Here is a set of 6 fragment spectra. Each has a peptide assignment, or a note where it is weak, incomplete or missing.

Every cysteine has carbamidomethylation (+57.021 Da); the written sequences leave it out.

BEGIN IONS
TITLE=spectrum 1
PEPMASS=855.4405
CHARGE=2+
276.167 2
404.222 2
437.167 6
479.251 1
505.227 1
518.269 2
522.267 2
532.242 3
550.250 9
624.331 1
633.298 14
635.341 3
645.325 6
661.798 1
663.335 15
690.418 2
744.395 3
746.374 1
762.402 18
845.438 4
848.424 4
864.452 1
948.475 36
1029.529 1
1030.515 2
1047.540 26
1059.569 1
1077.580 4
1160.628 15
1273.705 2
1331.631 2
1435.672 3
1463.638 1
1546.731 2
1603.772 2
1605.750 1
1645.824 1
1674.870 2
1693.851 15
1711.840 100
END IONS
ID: GTYDILVTK[hydroxyisobutyryl]DNQTR
Certainty: fairly confident
PTMs: hydroxyisobutyrylation on K9; Formula: C73H120N20O27; Intensity explained: 55%; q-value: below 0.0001; Protein's organism: Mus musculus; Observed mass: 1708.866 Da; Order not fixed by the main ion series: G1-D4, T8-K9, T13-R14
Peak labels:
m/z 276.17: y2
m/z 404.22: y3
m/z 437.17: b4
m/z 518.27: y4
m/z 532.24: b5-18
m/z 550.25: b5
m/z 633.30: y5
m/z 635.34: a6
m/z 645.33: b6-18
m/z 663.34: b6
m/z 744.40: b7-18
m/z 762.40: b7
m/z 845.44: b8-18
m/z 948.48: y7
m/z 1029.53: y8-18
m/z 1030.52: y8-17
m/z 1047.54: y8
m/z 1059.57: b9-18
m/z 1077.58: b9
m/z 1160.63: y9
m/z 1273.71: y10

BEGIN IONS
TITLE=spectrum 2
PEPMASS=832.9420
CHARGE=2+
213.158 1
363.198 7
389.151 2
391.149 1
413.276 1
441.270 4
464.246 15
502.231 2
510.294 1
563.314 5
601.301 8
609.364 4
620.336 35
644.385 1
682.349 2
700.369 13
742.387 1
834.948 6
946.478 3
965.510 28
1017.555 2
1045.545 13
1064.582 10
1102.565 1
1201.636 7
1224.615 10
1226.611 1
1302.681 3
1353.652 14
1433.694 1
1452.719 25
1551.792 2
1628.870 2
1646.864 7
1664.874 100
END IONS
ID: LVVECVMK[hydroxyisobutyryl]GVTSTR
Certainty: fairly confident
PTMs: hydroxyisobutyrylation on K8; Formula: C70H125N19O23S2; Intensity explained: 91%; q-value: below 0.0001; Protein's organism: Mus musculus; Observed mass: 1663.869 Da; Order not fixed by the main ion series: M7-K8, S12-R14
Peak labels:
m/z 213.16: b2
m/z 363.20: y3
m/z 389.15: internal VEC
m/z 391.15: internal CVM
m/z 413.28: a4
m/z 441.27: b4
m/z 464.25: y4
m/z 563.31: y5
m/z 601.30: b5
m/z 620.34: y6
m/z 700.37: b6
m/z 965.51: y8
m/z 1017.56: a8
m/z 1045.55: b8
m/z 1064.58: y9
m/z 1102.57: b9
m/z 1201.64: b10
m/z 1224.62: y10
m/z 1302.68: b11
m/z 1353.65: y11
m/z 1452.72: y12
m/z 1551.79: y13
m/z 1664.87: precursor

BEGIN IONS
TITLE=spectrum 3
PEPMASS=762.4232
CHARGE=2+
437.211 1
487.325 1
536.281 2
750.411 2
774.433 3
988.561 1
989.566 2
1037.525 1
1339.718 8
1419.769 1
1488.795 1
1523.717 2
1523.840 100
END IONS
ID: AIHDVK[hydroxyisobutyryl]ATDLGLGK
Certainty: tentative
Observed mass: 1522.832 Da
Peak labels:
m/z 437.21: b4
m/z 487.33: y5
m/z 536.28: b5
m/z 750.41: b6
m/z 774.43: y8
m/z 988.56: y9
m/z 989.57: y9+i
m/z 1037.53: b9
m/z 1339.72: y12
m/z 1523.84: precursor

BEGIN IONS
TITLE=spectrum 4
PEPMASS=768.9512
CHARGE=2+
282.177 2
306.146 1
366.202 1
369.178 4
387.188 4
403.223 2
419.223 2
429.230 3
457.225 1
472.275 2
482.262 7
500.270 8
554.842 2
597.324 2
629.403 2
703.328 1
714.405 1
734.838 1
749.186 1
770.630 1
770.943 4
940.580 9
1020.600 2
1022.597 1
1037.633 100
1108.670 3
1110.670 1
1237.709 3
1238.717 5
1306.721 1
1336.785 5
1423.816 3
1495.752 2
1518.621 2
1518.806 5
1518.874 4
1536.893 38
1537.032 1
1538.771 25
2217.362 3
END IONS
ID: LSVEAPPK[hydroxyisobutyryl]ILVER
Certainty: fairly confident
PTMs: hydroxyisobutyrylation on K8; Formula: C70H121N17O21; Intensity explained: 74%; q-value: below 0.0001; Protein's organism: Mus musculus; Observed mass: 1535.888 Da; Order not fixed by the main ion series: P7-K8, V11-R13
Peak labels:
m/z 282.18: b3-18
m/z 387.19: internal SVEA
m/z 403.22: y3
m/z 429.23: b4
m/z 472.28: a5
m/z 482.26: b5-18
m/z 500.27: b5
m/z 554.84: y9^2
m/z 597.32: b6
m/z 629.40: y5
m/z 940.58: y7
m/z 1020.60: y8-17
m/z 1037.63: y8
m/z 1108.67: y9
m/z 1237.71: y10
m/z 1336.79: y11
m/z 1423.82: y12
m/z 1536.89: precursor

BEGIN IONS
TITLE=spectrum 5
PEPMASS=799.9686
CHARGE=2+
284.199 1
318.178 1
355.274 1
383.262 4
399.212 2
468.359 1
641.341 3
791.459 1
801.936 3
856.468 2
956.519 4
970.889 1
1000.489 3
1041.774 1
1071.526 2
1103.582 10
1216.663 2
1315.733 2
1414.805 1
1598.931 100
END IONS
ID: LAVVLFTK[hydroxyisobutyryl]ELSHR
Certainty: fairly confident
PTMs: hydroxyisobutyrylation on K8; Formula: C74H123N19O20; Intensity explained: 89%; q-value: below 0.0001; Protein's organism: Mus musculus; Observed mass: 1597.923 Da; Order not fixed by the main ion series: L1-A2, T7-K8, E9-L10, S11-R13
Peak labels:
m/z 284.20: b3
m/z 383.26: b4
m/z 399.21: y3
m/z 641.34: y5
m/z 791.46: precursor-17^2
m/z 956.52: y7
m/z 1103.58: y8
m/z 1216.66: y9
m/z 1315.73: y10
m/z 1414.81: y11
m/z 1598.93: precursor

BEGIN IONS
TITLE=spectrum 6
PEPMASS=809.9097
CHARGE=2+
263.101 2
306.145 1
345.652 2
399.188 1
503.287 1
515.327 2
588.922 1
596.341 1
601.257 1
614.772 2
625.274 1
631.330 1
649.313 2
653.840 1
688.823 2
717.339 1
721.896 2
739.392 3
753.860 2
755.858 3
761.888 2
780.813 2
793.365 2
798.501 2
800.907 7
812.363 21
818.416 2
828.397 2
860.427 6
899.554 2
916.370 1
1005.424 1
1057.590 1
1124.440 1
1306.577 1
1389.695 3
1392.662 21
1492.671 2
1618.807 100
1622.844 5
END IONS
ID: VESTK[hydroxyisobutyryl]QIEDLENK
Certainty: tentative
Observed mass: 1617.805 Da
Peak labels:
m/z 399.19: b4-18
m/z 503.29: y4
m/z 631.33: b5
m/z 800.91: precursor-18^2
m/z 860.43: y7
m/z 1618.81: precursor

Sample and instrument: Taxonomy: Mus musculus. Peptides were generated by digestion with trypsin. MS/MS acquired on timsTOF Pro. Peaks come from MaxQuant's processed lists, in which most multiply charged fragments are given as 1+.